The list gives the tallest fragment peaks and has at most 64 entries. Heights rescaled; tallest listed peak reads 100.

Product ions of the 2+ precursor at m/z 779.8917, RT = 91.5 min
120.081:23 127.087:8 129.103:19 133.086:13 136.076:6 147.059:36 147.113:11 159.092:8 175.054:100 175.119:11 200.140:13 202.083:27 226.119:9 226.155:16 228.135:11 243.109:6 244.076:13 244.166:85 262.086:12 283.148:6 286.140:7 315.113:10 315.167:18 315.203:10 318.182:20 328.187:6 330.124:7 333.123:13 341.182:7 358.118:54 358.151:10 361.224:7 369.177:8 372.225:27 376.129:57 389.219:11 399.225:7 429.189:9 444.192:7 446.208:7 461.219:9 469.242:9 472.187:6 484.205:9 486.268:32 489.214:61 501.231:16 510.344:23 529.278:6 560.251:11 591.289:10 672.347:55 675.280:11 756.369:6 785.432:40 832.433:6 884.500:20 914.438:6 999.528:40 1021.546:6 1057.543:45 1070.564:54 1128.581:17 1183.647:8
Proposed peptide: (carb)-MSNLADVIWNGAPK
Match confidence: highly likely, 90%
Modifications: carbamylation on the N-terminus
Mass error: +5.1 ppm
Cleavages seen: 13 of 13
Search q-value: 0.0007
Measured neutral mass: 1557.769 Da
Explained peaks:
* 129.103 = y1-H2O
* 147.059 = a1
* 147.113 = y1
* 159.092 = Imm-W
* 175.054 = b1
* 200.140 = NL-CO internal
* 202.083 = SN internal
* 226.119 = GAP internal
* 226.155 = y2-H2O
* 228.135 = NL internal
* 243.109 = NGA internal
* 244.076 = b2-H2O
* 244.166 = y2
* 262.086 = b2
* 286.140 = ADV internal
* 315.167 = SNL internal
* 315.203 = y3
* 328.187 = DVI internal
* 358.118 = b3-H2O
* 358.151 = WNG internal
* 372.225 = y4
* 376.129 = b3
* 399.225 = LADV internal
* 429.189 = WNGA internal
* 461.219 = a4
* 469.242 = y5-NH3
* 472.187 = b4-NH3
* 486.268 = y5
* 489.214 = b4
* 560.251 = b5
* 672.347 = y6
* 675.280 = b6
* 785.432 = y7
* 884.500 = y8
* 999.528 = y9
* 1070.564 = y10
* 1183.647 = y11

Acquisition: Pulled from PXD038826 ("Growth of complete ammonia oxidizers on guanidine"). The sample comes from Candidatus Nitrospira inopinata. Digestion was done with trypsin. Instrument: Q Exactive HF (fragmentation by HCD).